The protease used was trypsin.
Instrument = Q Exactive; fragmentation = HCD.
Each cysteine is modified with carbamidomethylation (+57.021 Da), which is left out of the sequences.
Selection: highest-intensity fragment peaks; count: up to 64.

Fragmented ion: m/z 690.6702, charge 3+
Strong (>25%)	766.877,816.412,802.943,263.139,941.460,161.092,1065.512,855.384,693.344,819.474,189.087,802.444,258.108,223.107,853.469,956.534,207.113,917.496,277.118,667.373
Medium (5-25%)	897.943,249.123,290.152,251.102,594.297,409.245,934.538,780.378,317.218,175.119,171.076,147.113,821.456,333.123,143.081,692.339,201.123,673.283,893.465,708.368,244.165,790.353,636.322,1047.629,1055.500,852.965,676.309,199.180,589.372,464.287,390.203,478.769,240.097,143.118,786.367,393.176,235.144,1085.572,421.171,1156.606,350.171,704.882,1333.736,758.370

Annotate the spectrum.
y1 at 147.113, y3 at 317.218, y4 at 464.287, y8 at 819.474, y9 at 956.534, y9 2+ at 478.769, y10 at 1085.572, y11 at 1156.606, y12 2+ at 636.322, y13 2+ at 693.344, y14 2+ at 766.877, y15 2+ at 816.412, y16 2+ at 897.943, y17 2+ at 941.460, b2 at 189.087, y8-NH3 at 802.444, y14-NH3 2+ at 758.370, b2-H2O at 171.076, b3-H2O at 258.108, b4-H2O at 421.171, a2 at 161.092, SY-CO internal at 223.107, YV-CO internal at 235.144, SY internal at 251.102, YV internal at 263.139, SYV internal at 350.171

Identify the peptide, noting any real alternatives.
TSSYVFNDAEHGANLFGLK (firm)

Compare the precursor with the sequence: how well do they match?
The theoretical m/z is 690.6691, which gives an error of +1.6 ppm.

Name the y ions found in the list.
y1, y3, y4, y8, y9, y10, y11, y12, y13, y14, y15, y16 and y17.

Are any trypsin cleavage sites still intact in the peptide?
Zero missed sites.

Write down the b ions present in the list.
b2.